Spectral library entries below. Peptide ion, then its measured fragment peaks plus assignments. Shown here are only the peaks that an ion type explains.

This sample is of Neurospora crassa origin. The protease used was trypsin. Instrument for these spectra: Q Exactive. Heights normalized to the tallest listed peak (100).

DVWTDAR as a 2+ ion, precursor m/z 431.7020
112.09	6	imm R-NH3
158.09	15	y1-NH3
159.09	60	imm W
175.12	76	y1
187.11	99	a2
215.10	3	b2
229.13	11	y2-NH3
246.16	100	y2
316.15	9	y5-NH3 2+
361.18	7	y3
462.23	23	y4
630.30	2	y5-H2O
648.31	34	y5
747.39	3	y6
Match confidence: fairly confident, 90%

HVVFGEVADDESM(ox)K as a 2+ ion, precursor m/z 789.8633
110.07	51	imm H
120.08	25	imm F
129.10	27	y1-H2O
130.09	3	y1-NH3
147.11	8	y1
171.11	2	internal-VA
209.14	100	a2
230.15	3	y2-CH4SO
237.13	65	b2
294.15	2	y2
317.18	4	y3-CH4SO
318.19	45	b3-H2O
334.14	2	internal-FGE
336.20	15	b3
357.18	2	internal-GEVA
381.18	3	y3
420.22	2	b8 2+
446.23	4	y4-CH4SO
483.27	4	b4
510.22	4	y4
561.25	10	y5-CH4SO
625.24	2	y5
669.33	3	b6
768.40	2	b7
780.86	3	precursor-H2O 2+
781.35	3	precursor-NH3 2+
811.32	3	y7
846.38	4	y8-CH4SO
1032.44	10	y10-CH4SO
1096.43	3	y10
1179.51	7	y11-CH4SO
1278.59	16	y12-CH4SO
Match confidence: confident, 99%

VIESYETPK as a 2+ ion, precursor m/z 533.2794
102.06	15	imm E
129.10	100	y1-H2O
130.09	19	y1-NH3
136.08	34	imm Y
147.11	36	y1
185.17	94	a2
213.16	19	b2
226.16	31	y2-H2O
244.17	54	y2
345.21	17	y3
362.14	4	internal-ESY-H2O
380.15	6	internal-ESY
456.24	3	y4-H2O
474.26	3	y4
619.31	3	y5-H2O
637.32	3	y5
724.36	15	y6
835.39	12	y7-H2O
853.40	31	y7
966.47	4	y8
Match confidence: confident, 99%

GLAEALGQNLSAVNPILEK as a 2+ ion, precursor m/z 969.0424
129.10	30	y1-H2O
143.12	20	a2
147.11	32	y1
171.11	42	b2
242.15	56	b3
258.15	19	y2-H2O
276.15	22	y2
353.18	30	b4-H2O
371.19	21	b4
389.24	43	y3
414.24	27	a5
442.23	34	b5
599.38	100	y5
713.42	45	y6
1197.68	18	y11
1382.77	21	y13
Match confidence: confident, 99%

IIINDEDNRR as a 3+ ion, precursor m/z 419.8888
102.06	23	imm E
112.09	18	imm R-NH3
158.09	19	y1-NH3
175.12	100	y1
199.18	67	a2
223.14	36	y3 2+
227.18	16	b2
280.65	4	y4 2+
336.17	6	y5-H2O 2+
345.17	25	y5 2+
451.19	6	y7-NH3 2+
459.71	25	y7 2+
516.25	61	y8 2+
543.27	5	y4-NH3
572.79	17	y9 2+
787.33	5	y6-NH3
901.37	15	y7-NH3
Match confidence: confident, 99%